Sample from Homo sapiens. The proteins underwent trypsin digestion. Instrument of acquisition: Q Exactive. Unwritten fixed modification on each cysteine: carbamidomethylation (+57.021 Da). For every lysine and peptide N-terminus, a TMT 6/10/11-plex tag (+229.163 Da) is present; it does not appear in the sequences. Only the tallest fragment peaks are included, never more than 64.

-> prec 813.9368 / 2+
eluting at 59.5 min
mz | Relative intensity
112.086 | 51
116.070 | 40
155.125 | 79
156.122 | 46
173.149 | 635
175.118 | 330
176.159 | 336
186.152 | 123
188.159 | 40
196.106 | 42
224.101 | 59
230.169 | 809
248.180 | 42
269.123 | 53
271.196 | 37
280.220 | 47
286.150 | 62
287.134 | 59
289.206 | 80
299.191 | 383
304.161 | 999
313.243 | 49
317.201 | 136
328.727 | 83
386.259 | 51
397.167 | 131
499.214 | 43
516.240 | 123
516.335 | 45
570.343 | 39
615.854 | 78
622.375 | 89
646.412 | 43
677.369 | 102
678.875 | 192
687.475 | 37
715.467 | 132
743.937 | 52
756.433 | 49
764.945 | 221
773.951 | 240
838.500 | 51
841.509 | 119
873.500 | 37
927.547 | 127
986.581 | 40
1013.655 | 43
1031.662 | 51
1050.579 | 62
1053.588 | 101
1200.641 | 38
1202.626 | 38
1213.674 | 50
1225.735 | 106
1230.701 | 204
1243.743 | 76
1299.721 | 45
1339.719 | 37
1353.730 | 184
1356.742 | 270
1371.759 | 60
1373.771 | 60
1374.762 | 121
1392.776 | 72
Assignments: y1 at 175.118; y2 at 304.161; y4 at 516.240; y5 at 873.500; y6 at 986.581; y8 at 1230.701; y8^2 at 615.854; b1 at 397.167; y2-H2O at 286.150; y2-NH3 at 287.134; y4-NH3 at 499.214; y8-NH3 at 1213.674; b5-H3PO4 at 1013.655; b7-H3PO4 at 1225.735; p-H3PO4^2 at 764.945; KPD internal at 570.343; PFLK internal at 715.467; PFLKPD internal at 927.547; Imm-R-NH3 at 112.086; tag ion at 230.169
Possible identities:
  S[Phospho]PFLKPDER (prob. 99%)
Mods: phosphorylation on S1
Molecular formula: C65[13C]8H118N15[15N]2O22P
Theoretical neutral mass: 1625.8584 Da
Cleavages seen: 6 of 8
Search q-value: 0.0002
From protein: Splicing factor, arginine/serine-rich 19 (SCAF1, Q9H7N4)
Location: 874-882
Measured neutral mass: 1625.859 Da